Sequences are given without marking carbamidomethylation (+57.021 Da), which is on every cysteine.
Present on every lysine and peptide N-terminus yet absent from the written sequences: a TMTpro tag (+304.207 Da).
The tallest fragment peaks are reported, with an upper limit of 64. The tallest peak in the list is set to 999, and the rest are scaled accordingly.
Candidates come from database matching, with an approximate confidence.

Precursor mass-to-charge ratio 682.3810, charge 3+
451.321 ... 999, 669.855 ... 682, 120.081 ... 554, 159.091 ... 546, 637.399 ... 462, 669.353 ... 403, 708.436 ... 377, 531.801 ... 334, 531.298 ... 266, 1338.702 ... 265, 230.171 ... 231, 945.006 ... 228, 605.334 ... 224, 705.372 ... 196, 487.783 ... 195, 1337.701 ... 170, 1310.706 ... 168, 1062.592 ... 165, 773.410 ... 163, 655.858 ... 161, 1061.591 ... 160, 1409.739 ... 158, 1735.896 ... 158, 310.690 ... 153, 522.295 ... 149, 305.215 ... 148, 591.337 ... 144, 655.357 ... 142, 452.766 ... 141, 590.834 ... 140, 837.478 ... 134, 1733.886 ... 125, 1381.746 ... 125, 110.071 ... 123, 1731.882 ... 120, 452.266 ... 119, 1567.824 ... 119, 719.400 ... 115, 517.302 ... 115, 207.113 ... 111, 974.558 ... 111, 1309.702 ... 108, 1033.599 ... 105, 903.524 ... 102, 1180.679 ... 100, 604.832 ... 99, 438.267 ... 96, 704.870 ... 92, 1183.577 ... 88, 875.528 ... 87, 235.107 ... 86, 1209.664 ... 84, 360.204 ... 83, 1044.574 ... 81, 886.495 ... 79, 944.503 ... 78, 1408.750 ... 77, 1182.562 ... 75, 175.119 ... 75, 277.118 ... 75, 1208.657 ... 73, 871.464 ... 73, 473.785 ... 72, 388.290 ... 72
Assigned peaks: 451.321 y1 +K | 637.399 y2 +W | 708.436 y3 +A | 837.478 y4 +E | 719.400 b3 +REE | 360.204 b3 2+ | 903.524 b5 +AL | 452.266 b5 2+ | 974.558 b6 +A | 487.783 b6 2+ | 1061.591 b7 +S | 531.298 b7 2+ | 1208.657 b8 +F | 604.832 b8 2+ | 1337.701 b9 +E | 669.353 b9 2+ | 1408.750 b10 +A | 704.870 b10 2+ | 310.690 y2-NH3 2+ | 1309.702 y9-NH3 | 655.357 y9-NH3 2+ | 773.410 b4-NH3 | 886.495 b5-NH3 | 522.295 b7-H2O 2+ | 875.528 a5 | 1033.599 a7 | 207.113 int. SF-CO | 235.107 int. SF | 277.118 int. FE | 120.081 Imm-F | 159.091 Imm-W | 305.215 intact tag | 531.801 b7 2+ M+1 | 655.858 y9-NH3 2+ M+1 | 1062.592 b7 M+1 | 1209.664 b8 M+1 | 1310.706 y9-NH3 M+1 | 1338.702 b9 M+1
Candidates: {"REEALASFEAWK": "99%"}
Modified residues: only the fixed ones; Precursor mass error: -1.3 ppm; From protein: Microtubule-associated protein 9 (MAP9, Q49MG5); Protein's organism: Homo sapiens; Observed mass: 2044.121 Da

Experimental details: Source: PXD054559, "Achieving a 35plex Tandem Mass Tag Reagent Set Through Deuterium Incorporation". Sample source (organism): Homo sapiens. Proteolysis was carried out with trypsin. Ion dissociation was performed by HCD.